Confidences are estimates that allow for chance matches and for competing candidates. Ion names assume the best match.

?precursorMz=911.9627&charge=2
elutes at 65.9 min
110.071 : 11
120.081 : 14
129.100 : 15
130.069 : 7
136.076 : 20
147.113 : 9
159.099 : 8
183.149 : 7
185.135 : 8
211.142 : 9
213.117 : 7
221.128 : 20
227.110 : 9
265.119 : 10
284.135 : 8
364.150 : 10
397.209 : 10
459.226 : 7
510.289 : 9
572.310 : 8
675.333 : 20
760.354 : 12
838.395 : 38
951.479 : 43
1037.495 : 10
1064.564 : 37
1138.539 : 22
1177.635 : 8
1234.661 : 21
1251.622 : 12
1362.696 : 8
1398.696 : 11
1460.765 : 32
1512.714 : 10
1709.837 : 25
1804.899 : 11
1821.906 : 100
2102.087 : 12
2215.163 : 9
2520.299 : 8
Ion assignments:
| m/z | ion |
|---|---|
| 1709.837 | y15 |
| 1138.539 | y10 |
| 120.081 | imm. F |
| 1251.622 | y11 |
| 1398.696 | y12 |
| 1037.495 | y9 |
| 147.113 | y1 |
| 211.142 | b2 |
| 572.310 | b5 |
| 1362.696 | b12 |
| 459.226 | int. PVDF |
| 183.149 | a2 |
Sequence: LPVDFITADKFDENAK - 0.99
Modifications: none | Calculated mass: 1821.9149 Da | Mass error: -2.2 ppm | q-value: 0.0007

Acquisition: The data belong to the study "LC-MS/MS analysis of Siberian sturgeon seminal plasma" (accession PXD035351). The sample under study is from Acipenser baerii. Recorded for this sample: material: seminal plasma; treatment: LH-RH injection. Protease used: trypsin. Instrument for these spectra: Orbitrap Exploris 480.